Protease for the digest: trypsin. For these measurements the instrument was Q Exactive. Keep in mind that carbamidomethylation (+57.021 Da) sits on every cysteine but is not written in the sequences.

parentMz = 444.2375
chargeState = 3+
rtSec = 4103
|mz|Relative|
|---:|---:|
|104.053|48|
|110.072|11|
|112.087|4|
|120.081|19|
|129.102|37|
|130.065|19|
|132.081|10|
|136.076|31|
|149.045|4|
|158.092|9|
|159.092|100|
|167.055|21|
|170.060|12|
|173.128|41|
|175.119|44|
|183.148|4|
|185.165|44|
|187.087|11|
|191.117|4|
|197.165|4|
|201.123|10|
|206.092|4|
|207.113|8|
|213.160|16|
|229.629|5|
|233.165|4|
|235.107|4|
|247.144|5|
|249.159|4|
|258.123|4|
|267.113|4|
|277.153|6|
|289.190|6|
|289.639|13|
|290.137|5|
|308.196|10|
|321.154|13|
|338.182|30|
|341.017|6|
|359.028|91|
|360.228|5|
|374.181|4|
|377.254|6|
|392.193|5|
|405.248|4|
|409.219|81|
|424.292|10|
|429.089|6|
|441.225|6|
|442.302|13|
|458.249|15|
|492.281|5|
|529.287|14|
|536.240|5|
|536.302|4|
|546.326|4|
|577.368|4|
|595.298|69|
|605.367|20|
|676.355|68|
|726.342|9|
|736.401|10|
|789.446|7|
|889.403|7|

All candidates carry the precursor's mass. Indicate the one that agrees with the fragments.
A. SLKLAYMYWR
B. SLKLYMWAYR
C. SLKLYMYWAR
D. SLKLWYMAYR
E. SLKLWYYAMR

SLKLYMWAYR (B). b and y ions that find a matching peak: 4 for A, 10 for B, 8 for C, 6 for D and 4 for E.

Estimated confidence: 99%
Annotation:
- imm(M), 104.05
- imm(R-17), 112.09
- imm(Y), 136.08
- y1-17, 158.09
- imm(W), 159.09
- a2, 173.13
- y1, 175.12
- b2, 201.12
- int. AY-28, 207.11
- int. AY, 235.11
- int. LY-28, 249.16
- int. WA, 258.12
- int. LY, 277.15
- y4-17^2+, 289.64
- y2-17, 321.15
- y2, 338.18
- y3-17, 392.19
- int. KLY, 405.25
- y3, 409.22
- b4-18, 424.29
- b4, 442.30
- a5, 577.37
- y4, 595.30
- b5, 605.37
- y5, 726.34
- b6, 736.40
- y6, 889.40